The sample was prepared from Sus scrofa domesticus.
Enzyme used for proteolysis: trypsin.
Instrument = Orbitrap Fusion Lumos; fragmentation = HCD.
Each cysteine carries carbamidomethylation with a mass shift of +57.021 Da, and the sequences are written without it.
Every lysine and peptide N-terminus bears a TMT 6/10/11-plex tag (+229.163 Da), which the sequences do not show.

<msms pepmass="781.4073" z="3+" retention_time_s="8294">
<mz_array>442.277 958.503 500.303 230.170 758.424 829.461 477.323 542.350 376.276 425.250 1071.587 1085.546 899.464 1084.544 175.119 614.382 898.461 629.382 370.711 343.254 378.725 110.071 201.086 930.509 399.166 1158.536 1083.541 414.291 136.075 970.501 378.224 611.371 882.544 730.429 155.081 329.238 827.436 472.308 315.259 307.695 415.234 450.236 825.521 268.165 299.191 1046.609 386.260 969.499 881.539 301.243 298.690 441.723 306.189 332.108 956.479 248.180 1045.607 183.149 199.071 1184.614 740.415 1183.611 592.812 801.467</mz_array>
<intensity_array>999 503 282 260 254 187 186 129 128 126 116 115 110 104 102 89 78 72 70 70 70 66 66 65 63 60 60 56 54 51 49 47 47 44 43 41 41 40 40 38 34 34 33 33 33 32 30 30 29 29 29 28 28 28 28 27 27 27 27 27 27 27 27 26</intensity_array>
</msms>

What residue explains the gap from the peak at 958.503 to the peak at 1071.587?
A gap of 113.084 fits leucine or isoleucine (L/I), residue mass 113.084.

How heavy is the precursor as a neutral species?
2341.200 Da, calculated as (m/z − 1.00728) × 3.

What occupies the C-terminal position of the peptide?
Arginine (R).

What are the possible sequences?
IAQSEAELISDEAQADPGLR [high]

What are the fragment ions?
155.081 [PG internal]; 175.119 [y(1)]; 201.086 [EA internal]; 230.170 [intact tag]; 268.165 [PGL internal]; 315.259 [a(1)]; 332.108 [SDE internal]; 343.254 [b(1)]; 414.291 [b(2)]; 425.250 [y(4)-NH3]; 442.277 [y(4)]; 542.350 [b(3)]; 611.371 [b(4)-H2O]; 629.382 [b(4)]; 730.429 [a(5)]; 740.415 [b(5)-H2O]; 758.424 [b(5)]; 801.467 [a(6)]; 827.436 [y(8)]; 829.461 [b(6)]; 930.509 [a(7)]; 956.479 [y(9)]; 958.503 [b(7)]; 1071.587 [b(8)]; 1158.536 [y(11)]
Likely interfering peptide: VGNPWDANVLYGPLHTK (3+), giving 376.276 [y(1)]; 386.260 [b(2)]; 477.323 [y(2)]; 500.303 [b(3)]; 614.382 [y(3)]; 881.539 [y(6)]; 898.461 [b(6)]; 969.499 [b(7)]; 1083.541 [b(8)]